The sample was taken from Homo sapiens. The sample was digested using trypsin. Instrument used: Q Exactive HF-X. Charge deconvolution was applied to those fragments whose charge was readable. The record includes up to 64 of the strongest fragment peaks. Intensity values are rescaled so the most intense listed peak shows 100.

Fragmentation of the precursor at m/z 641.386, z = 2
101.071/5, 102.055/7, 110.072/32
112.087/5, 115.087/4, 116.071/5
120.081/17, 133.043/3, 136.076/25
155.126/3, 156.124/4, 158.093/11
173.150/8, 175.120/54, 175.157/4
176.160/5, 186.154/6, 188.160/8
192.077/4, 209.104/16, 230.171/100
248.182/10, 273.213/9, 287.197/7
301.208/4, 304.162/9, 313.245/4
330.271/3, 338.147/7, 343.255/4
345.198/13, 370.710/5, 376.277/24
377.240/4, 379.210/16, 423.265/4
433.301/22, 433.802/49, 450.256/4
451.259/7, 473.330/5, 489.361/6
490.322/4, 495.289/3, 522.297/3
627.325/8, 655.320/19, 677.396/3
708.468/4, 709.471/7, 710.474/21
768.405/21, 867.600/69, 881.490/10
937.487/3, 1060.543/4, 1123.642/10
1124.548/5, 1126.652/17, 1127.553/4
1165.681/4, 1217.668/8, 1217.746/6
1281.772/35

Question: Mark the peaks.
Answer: H immonium 110.072; R-NH3 immonium 112.087; C(cam) immonium 133.043; y_1-NH3 158.093; y_1 175.120; tag ion 230.171; a_1 273.213; b_1 301.208; b_3 495.289; a_4 627.325; b_4 655.320; b_5 768.405; b_6 881.490; p 1281.772

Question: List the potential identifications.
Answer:
#1 (tmt)-AGHC(cam)LLLLR, 0.99

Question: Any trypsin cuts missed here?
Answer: Count: 0.

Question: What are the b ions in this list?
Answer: b1, b3, b4, b5 and b6.

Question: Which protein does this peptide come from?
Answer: Uncharacterized protein CXorf38 (CXorf38, Q8TB03), residues 21 to 29.